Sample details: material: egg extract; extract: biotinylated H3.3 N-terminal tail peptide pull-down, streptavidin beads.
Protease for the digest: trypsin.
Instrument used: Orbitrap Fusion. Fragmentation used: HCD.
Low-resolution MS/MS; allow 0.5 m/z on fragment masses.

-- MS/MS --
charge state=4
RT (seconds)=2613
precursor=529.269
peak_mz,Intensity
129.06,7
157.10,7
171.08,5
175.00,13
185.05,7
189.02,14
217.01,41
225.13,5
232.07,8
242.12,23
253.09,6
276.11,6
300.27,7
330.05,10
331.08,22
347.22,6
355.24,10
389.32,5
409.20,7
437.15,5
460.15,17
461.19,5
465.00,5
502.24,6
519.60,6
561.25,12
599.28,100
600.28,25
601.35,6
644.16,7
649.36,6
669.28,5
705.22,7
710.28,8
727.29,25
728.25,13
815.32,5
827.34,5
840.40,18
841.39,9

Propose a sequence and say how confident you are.
LADHPDVDKVAFTGSTEVGR
Est. probability: 0.99

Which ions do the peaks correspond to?
175.00 -> y1 +R; 232.07 -> y2 +G; 331.08 -> y3 +V; 460.15 -> y4 +E; 561.25 -> y5 +T; 185.05 -> b2 +LA; 437.15 -> b4 +DH; 649.36 -> b6 +PD; 461.19 -> y4 isotope

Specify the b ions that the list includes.
b2, b4 and b6.

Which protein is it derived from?
Aldehyde dehydrogenase domain-containing protein (XELAEV_18037826mg, A0A974CDA3), residues 284 to 303; number of other genes with the same peptide: 3.